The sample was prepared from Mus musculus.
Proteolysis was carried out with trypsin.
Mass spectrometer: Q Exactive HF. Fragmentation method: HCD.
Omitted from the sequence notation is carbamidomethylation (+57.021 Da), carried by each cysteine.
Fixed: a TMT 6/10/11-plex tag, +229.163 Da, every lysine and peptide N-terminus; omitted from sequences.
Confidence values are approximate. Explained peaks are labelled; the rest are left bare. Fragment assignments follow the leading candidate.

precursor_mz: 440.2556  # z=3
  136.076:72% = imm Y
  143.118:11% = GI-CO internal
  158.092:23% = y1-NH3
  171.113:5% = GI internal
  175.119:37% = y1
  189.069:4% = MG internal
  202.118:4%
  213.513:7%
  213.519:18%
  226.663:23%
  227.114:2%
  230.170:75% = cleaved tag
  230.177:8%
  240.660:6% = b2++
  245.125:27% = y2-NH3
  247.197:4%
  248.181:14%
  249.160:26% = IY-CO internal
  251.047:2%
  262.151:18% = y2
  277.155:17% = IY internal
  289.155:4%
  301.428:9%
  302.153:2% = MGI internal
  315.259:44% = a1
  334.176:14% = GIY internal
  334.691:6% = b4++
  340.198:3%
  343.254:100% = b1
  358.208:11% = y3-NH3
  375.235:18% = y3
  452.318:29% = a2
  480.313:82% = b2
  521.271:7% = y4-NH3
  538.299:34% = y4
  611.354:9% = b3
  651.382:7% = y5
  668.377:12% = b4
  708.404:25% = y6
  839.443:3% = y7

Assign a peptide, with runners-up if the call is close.
  LHMGIYLSR | almost certain

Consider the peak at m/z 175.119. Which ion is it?
Identity of m/z 175.119: y1 - the last residue (R), charge 1+.

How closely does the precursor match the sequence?
Theory gives m/z 440.2549; the error is then +1.5 ppm.